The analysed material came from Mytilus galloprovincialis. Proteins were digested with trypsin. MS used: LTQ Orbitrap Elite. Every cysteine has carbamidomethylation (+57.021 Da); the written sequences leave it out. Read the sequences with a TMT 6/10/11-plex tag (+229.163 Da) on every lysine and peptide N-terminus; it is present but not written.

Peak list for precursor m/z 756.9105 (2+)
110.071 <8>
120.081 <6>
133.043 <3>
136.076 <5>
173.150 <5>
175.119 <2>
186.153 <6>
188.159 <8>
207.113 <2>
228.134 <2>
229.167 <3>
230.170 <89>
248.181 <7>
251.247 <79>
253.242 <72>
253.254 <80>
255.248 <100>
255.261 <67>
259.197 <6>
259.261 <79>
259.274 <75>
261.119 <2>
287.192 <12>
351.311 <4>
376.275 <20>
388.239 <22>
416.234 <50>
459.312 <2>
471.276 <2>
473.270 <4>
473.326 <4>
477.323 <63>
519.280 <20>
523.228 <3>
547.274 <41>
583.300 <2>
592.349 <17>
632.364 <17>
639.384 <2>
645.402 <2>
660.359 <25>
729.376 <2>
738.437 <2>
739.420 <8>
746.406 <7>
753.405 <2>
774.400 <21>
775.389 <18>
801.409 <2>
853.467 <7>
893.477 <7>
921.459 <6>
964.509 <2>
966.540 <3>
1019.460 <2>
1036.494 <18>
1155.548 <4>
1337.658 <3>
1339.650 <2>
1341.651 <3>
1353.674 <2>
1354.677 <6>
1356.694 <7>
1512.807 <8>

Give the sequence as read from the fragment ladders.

At charge 2+, a precursor m/z of 756.9105 gives a neutral mass of 1511.806 Da.

The y-ion series, read from the C-terminus, with a start of 19.018 (water plus a proton):
y1 376.275: +357.257 = K(+229.16)
y2 477.323: +101.048 = T
y3 592.349: +115.026 = possibly D
y4 739.420: +147.071 = F
y5 853.467: +114.047 = N
y6 966.540: +113.073 = L/I
Last y -> MH+ (whole peptide): 546.27 = possibly M + W, after taking off the terminal +229.16

The b series goes from the N-terminus, and its starting value is a proton (1.007):
b1 287.192: +286.185 = G with the terminal +229.16
b2 416.234: +129.042 = E
b3 547.274: +131.040 = M
b4 660.359: +113.085 = L/I
b5 774.400: +114.041 = N
b7 1036.494: +262.094 = possibly D + F, or M + M
Going from the last b ion to the whole peptide (MH+ minus water): 458.31 = possibly K(+229.16) + T

What the steps support is GEMLNF[115.026 Da]TK; they leave the rest open. Read L as L or I.

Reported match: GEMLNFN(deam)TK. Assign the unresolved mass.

115.026 Da is N(deam), whose residues add up to 115.027.
Total: 1511.806 Da calculated, 1511.806 Da from the precursor.

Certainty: confident
Annotated peaks:
- intact tag, 230.170
- y2+, 477.323
- b2+, 416.234
- b3+, 547.274
- b4+, 660.359
- a2+, 388.239
- b5+, 774.400
- y1+, 376.275
- a3+, 519.280
- b7+, 1036.494
- a4+, 632.364
- y3+, 592.349
- b1+, 287.192
- y4+, 739.420
- parent+, 1512.807
- a5+, 746.406
- y5+, 853.467
- imm(F), 120.081
- a1+, 259.197
- y6+, 966.540
- b7-NH3+, 1019.460
- y2-H2O+, 459.312